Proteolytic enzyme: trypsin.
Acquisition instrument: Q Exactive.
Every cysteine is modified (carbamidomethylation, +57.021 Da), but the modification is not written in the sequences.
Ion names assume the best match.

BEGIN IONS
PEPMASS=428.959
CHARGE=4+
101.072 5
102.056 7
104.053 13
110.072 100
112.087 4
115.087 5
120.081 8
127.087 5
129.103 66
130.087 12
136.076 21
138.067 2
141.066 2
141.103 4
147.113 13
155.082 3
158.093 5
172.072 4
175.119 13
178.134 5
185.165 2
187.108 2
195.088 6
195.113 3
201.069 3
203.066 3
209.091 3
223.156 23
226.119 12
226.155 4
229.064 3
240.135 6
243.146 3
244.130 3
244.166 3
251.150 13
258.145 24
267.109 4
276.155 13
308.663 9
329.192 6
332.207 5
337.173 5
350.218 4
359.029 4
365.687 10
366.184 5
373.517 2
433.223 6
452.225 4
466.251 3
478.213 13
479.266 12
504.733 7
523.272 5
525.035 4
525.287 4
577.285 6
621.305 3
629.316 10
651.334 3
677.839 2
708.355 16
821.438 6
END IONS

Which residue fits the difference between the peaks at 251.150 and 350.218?
For a gap of 99.068, the match is valine (V), with residue mass 99.068.

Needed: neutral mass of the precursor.
It is 1711.807 Da, since (m/z − 1.00728) × 4 gives that value.

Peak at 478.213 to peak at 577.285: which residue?
A residue mass of 99.068, that of valine (V), matches the observed gap of 99.072.

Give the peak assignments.
y1 147.113 | y2 276.155 | y4 478.213 | y5 577.285 | b2 251.150 | b3 350.218 | b4 479.266 | b4++ 240.135 | b5++ 308.663 | b6++ 337.173 | b7++ 365.687 | b7+++ 244.130 | b9++ 504.733 | y1-H2O 129.103 | y1-NH3 130.087 | y2-H2O 258.145 | b3-H2O 332.207 | a2 223.156 | internal VS 187.108 | internal HG 195.088 | internal SD 203.066 | internal EH 267.109 | E immonium 102.056 | H immonium 110.072 | Y immonium 136.076

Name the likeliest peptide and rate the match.
HIVEHGGYDKVSDEK (confidence 0.99)

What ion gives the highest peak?
The ion H immonium accounts for m/z 110.072: the immonium ion of histidine.

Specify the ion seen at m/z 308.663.
The peak at m/z 308.663 is b5++: the first 5 residues (HIVEH), charge 2+.

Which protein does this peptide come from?
RSC complex subunit Rsc9 (NCU03892, Q7RZD5), residues 57 to 71.